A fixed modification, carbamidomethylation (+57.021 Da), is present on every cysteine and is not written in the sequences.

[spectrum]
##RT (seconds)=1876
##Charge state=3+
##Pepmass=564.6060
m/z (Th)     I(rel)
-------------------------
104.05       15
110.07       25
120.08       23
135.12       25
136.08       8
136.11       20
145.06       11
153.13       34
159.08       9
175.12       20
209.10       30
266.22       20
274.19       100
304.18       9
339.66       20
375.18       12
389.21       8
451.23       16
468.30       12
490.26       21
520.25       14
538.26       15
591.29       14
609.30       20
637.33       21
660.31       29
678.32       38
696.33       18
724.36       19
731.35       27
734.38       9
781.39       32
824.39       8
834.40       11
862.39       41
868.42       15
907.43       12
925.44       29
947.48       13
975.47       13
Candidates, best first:
1) HALQ[Deamidated]SASAGSGSFTDVR	almost certain, 99%
Formula: C70H110N22O27; Precursor mass error: +3.0 ppm; Bonds covered: 14 of 16; Precursor neutral mass: 1690.796 Da; Order taken from the database: H1-A2, L3-Q4
Peak identities: 110.07 -> immonium H; 120.08 -> immonium F; 145.06 -> int(GS); 159.08 -> int(SA); 175.12 -> y1; 209.10 -> b2; 274.19 -> y2; 304.18 -> b3-H2O; 339.66 -> b7-H2O++; 375.18 -> b8-H2O++; 389.21 -> y3; 451.23 -> b4; 490.26 -> y4; 520.25 -> b5-H2O; 538.26 -> b5; 591.29 -> b6-H2O; 609.30 -> b6; 637.33 -> y5; 678.32 -> b7-H2O; 696.33 -> b7; 724.36 -> y6; 781.39 -> y7; 824.39 -> b9; 868.42 -> y8; 907.43 -> y9-H2O; 925.44 -> y9

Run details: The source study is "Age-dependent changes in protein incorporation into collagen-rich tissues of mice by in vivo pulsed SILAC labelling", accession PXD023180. The origin of the sample is Mus musculus. Conditions of this sample: treatment: pulsed SILAC heavy lysine diet. Protein cleavage by trypsin. Fragmented using HCD.